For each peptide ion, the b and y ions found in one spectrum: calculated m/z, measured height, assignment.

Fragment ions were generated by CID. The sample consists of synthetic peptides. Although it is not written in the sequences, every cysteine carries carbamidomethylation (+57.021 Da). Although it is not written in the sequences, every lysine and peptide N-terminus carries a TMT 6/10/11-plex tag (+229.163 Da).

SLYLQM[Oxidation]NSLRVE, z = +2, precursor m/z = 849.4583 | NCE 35
593.350 50% (b3) / 603.346 100% (y5) / 706.434 25% (b4) / 726.398 75% (b10 2+) / 775.932 50% (b11 2+)
834.492 25% (b5)

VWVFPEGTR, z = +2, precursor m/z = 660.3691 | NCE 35
231.619 3% (y4 2+) / 329.239 46% (b1) / 333.188 43% (y3) / 462.231 1% (y4) / 515.318 37% (b2)
559.283 23% (y5) / 614.386 51% (b3) / 706.352 36% (y6) / 761.455 65% (b4) / 805.420 33% (y7)
858.508 2% (b5) / 987.550 45% (b6) / 991.500 100% (y8) / 1044.572 4% (b7) / 1145.619 8% (b8)

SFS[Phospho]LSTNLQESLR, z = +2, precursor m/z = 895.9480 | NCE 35
317.202 6% (b1) / 375.235 11% (y3) / 430.235 3% (y7 2+) / 464.271 10% (b2) / 504.278 6% (y4)
524.275 2% (y9 2+) / 580.817 3% (y10 2+) / 631.269 2% (b3) / 632.336 11% (y5) / 664.316 6% (y11 2+)
737.851 8% (y12 2+) / 744.353 5% (b4) / 745.420 11% (y6) / 831.385 100% (b5) / 859.463 24% (y7)
932.433 5% (b6) / 960.511 16% (y8) / 1046.476 5% (b7) / 1047.543 27% (y9) / 1159.560 5% (b8)
1160.627 48% (y10) / 1287.618 6% (b9) / 1327.625 5% (y11) / 1416.661 10% (b10) / 1474.694 3% (y12)
1616.777 3% (b12)

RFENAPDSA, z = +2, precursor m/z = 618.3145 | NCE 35
386.271 1% (b1) / 389.167 8% (y4) / 424.235 5% (b5 2+) / 460.204 1% (y5) / 472.761 3% (b6 2+)
530.275 100% (b7 2+) / 533.340 1% (b2) / 574.247 12% (y6) / 662.382 3% (b3) / 776.425 3% (b4)
847.462 7% (b5)

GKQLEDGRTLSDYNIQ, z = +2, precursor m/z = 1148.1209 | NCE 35
644.450 3% (b2) / 671.896 5% (b8 2+) / 722.420 1% (b9 2+) / 772.508 6% (b3) / 778.962 3% (b10 2+)
822.478 3% (b11 2+) / 879.991 100% (b12 2+) / 885.592 8% (b4) / 961.523 6% (b13 2+) / 1005.029 2% (y15 2+)
1014.635 15% (b5) / 1018.544 47% (b14 2+) / 1075.086 30% (b15 2+) / 1129.662 79% (b6) / 1166.580 46% (y10)
1186.683 1% (b7) / 1281.607 6% (y11) / 1342.784 2% (b8) / 1410.650 3% (y12) / 1523.734 3% (y13)
1651.792 2% (y14) / 1758.975 1% (b12)